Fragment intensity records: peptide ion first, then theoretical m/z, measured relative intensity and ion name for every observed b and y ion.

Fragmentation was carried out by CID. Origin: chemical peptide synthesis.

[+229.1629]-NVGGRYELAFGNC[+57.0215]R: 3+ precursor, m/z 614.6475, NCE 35
{175.119, 5} [y1]
{327.145, 2} [y5 2+]
{335.150, 5} [y2]
{344.213, 14} [b1]
{357.216, 34} [b5 2+]
{438.748, 7} [b6 2+]
{443.282, 11} [b2]
{449.193, 5} [y3]
{483.727, 2} [y8 2+]
{500.303, 14} [b3]
{503.269, 100} [b7 2+]
{506.214, 34} [y4]
{557.324, 14} [b4]
{559.811, 25} [b8 2+]
{565.258, 11} [y9 2+]
{595.330, 57} [b9 2+]
{643.309, 2} [y10 2+]
{653.282, 50} [y5]
{668.864, 48} [b10 2+]
{671.820, 7} [y11 2+]
{697.375, 41} [b11 2+]
{700.330, 30} [y12 2+]
{724.320, 50} [y6]
{749.865, 30} [y13 2+]
{754.396, 27} [b12 2+]
{834.412, 64} [b13 2+]
{837.404, 48} [y7]
{966.446, 11} [y8]
{1129.510, 18} [y9]

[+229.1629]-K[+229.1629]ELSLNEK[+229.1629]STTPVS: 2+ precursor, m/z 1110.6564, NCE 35
{587.428, 8} [b1]
{636.882, 2} [b7 2+]
{716.471, 16} [b2]
{752.925, 2} [y12 2+]
{815.511, 27} [b8 2+]
{829.555, 6} [b3]
{859.027, 21} [b9 2+]
{909.551, 38} [b10 2+]
{916.587, 12} [b4]
{948.556, 14} [y7]
{960.074, 91} [b11 2+]
{1008.601, 8} [b12 2+]
{1029.671, 8} [b5]
{1058.135, 100} [b13 2+]
{1077.599, 6} [y8]
{1143.714, 8} [b6]
{1191.642, 5} [y9]
{1272.756, 17} [b7]
{1304.726, 3} [y10]
{1391.758, 6} [y11]
{1504.842, 5} [y12]
{1630.014, 2} [b8]
{1633.885, 7} [y13]

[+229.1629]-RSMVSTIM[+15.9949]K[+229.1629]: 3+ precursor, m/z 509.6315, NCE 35
{376.276, 100} [y1]
{446.250, 100} [b6 2+]
{473.303, 67} [b2]
{502.792, 67} [b7 2+]
{523.311, 67} [y2]
{576.309, 33} [b8 2+]

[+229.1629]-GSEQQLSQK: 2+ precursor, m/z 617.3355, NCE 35
{275.171, 5} [y2]
{287.192, 3} [b1]
{302.177, 2} [y5 2+]
{362.203, 37} [y3]
{366.206, 2} [y6 2+]
{374.224, 9} [b2]
{430.727, 7} [y7 2+]
{474.243, 6} [y8 2+]
{475.287, 23} [y4]
{503.266, 50} [b3]
{631.325, 31} [b4]
{731.405, 19} [y6]
{759.383, 100} [b5]
{860.447, 6} [y7]
{872.468, 95} [b6]
{947.479, 1} [y8]
{959.500, 60} [b7]
{1087.558, 32} [b8]

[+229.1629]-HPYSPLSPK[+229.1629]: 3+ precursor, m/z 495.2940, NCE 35
{188.642, 1} [y1 2+]
{232.645, 1} [b2 2+]
{237.168, 13} [y2 2+]
{280.684, 14} [y3 2+]
{314.176, 4} [b3 2+]
{357.692, 15} [b4 2+]
{367.229, 22} [b1]
{376.276, 23} [y1]
{385.752, 46} [y5 2+]
{406.219, 7} [b5 2+]
{429.268, 19} [y6 2+]
{462.761, 60} [b6 2+]
{464.282, 8} [b2]
{473.328, 100} [y2]
{506.277, 25} [b7 2+]
{510.800, 3} [y7 2+]
{554.803, 5} [b8 2+]
{559.326, 10} [y8 2+]
{560.361, 36} [y3]
{627.345, 25} [b3]
{673.445, 4} [y4]
{714.377, 37} [b4]
{770.497, 7} [y5]
{857.529, 1} [y6]
{924.514, 3} [b6]
{1011.546, 3} [b7]

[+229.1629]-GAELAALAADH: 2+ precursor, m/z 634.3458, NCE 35
{271.104, 21} [y2]
{342.141, 15} [y3]
{358.229, 2} [b2]
{413.178, 19} [y4]
{487.271, 11} [b3]
{491.254, 3} [y10 2+]
{526.262, 13} [y5]
{597.299, 10} [y6]
{600.355, 14} [b4]
{668.336, 4} [y7]
{671.393, 30} [b5]
{742.430, 71} [b6]
{781.420, 5} [y8]
{855.514, 50} [b7]
{910.463, 2} [y9]
{926.551, 50} [b8]
{981.500, 5} [y10]
{997.588, 40} [b9]
{1112.615, 100} [b10]